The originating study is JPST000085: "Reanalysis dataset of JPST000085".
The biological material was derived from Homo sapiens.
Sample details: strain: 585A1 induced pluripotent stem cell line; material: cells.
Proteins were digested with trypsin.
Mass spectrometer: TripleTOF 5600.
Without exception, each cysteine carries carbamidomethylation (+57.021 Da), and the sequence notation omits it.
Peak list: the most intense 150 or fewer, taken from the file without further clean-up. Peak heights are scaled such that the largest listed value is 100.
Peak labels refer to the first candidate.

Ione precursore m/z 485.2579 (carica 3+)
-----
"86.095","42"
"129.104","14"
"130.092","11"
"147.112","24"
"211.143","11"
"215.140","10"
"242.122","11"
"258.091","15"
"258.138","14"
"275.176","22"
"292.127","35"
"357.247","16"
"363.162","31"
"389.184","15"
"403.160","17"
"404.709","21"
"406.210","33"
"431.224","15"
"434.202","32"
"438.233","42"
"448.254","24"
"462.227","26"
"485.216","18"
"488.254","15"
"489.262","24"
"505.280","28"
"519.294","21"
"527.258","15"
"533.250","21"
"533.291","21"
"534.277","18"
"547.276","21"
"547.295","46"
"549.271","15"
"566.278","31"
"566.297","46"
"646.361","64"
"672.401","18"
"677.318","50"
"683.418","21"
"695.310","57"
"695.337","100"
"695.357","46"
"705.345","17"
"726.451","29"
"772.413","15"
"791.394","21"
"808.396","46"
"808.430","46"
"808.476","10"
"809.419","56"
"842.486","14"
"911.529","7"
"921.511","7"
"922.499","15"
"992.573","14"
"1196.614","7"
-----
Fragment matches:
* 695.337 = y5
* 646.361 = b7
* 677.318 = y5-H2O
* 808.430 = y6
* 566.297 = y4
* 86.095 = immonium L/I
* 438.233 = y3
* 462.227 = b5
* 147.112 = y1
* 275.176 = y2
* 791.394 = y6-NH3
* 404.709 = y6++
* 488.254 = y8-NH3++
* 549.271 = y4-NH3
* 129.104 = y1-H2O
* 921.511 = y7
Rank 1: VAGYAALLEQYQK
Chance of being right: 99%
Also possible: none
Modified residues: none
Molecular formula: C67H104N16O20
Calculated monoisotopic mass: 1452.7613 Da
Backbone bonds with an ion: 8 of 12
Neutral mass: 1452.752 Da
Order not shown by the fragments: V1-A5